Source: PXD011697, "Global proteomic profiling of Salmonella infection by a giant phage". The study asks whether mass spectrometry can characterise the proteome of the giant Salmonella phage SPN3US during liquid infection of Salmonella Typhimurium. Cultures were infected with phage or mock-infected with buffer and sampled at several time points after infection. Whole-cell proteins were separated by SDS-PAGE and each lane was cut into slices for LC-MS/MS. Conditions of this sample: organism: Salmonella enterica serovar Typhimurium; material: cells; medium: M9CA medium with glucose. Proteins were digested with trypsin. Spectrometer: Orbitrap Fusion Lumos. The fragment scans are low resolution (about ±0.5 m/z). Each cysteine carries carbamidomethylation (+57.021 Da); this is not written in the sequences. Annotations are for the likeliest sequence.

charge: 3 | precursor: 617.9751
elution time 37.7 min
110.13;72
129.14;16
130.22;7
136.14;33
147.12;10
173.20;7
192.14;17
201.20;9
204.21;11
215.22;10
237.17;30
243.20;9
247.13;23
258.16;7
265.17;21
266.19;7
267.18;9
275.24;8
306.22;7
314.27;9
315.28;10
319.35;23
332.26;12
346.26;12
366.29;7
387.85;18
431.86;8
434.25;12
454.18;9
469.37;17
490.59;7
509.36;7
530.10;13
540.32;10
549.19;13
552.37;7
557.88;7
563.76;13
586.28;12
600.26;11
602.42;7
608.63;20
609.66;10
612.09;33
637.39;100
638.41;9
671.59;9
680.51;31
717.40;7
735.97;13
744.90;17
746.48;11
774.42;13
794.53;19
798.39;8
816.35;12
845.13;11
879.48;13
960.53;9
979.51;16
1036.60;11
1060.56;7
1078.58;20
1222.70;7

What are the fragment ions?
147.12 y_1 +K; 204.21 y_2 +G; 332.26 y_3 +Q; 469.37 y_4 +H; 540.32 y_5 +A; 637.39 y_6 +P; 319.35 y_6 2+; 774.42 y_7 +H; 387.85 y_7 2+; 1036.60 y_9 +YV; 1222.70 y_11 +SV; 680.51 y_12 2+ +H; 454.18 y_12 3+; 744.90 y_13 2+ +E; 794.53 y_14 2+ +V; 530.10 y_14 3+; 845.13 y_15 2+ +T; 265.17 b_2 +YT; 717.40 b_6; 816.35 b_7 +V; 979.51 b_8 +Y; 1078.58 b_9 +V; 608.63 b_10 2+ +H; 129.14 y_1-H2O; 314.27 y_3-H2O; 671.59 y_12-H2O 2+; 735.97 y_13-H2O 2+; 798.39 b_7-H2O; 1060.56 b_9-H2O; 237.17 a_2; 602.42 a_5; 247.13 b_2-H2O or b_4 2+; 346.26 b_3-H2O or y_9 3+; 110.13 imm(H); 136.14 imm(Y); 638.41 y_6 isotope

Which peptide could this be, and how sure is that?
YTVEHSVYVHPAHQGK - almost certain

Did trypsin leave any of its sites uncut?
No missed sites.

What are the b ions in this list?
b2, b6, b7, b8, b9 and b10.

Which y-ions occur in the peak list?
y1, y2, y3, y4, y5, y6, y7, y9, y11, y12, y13, y14 and y15.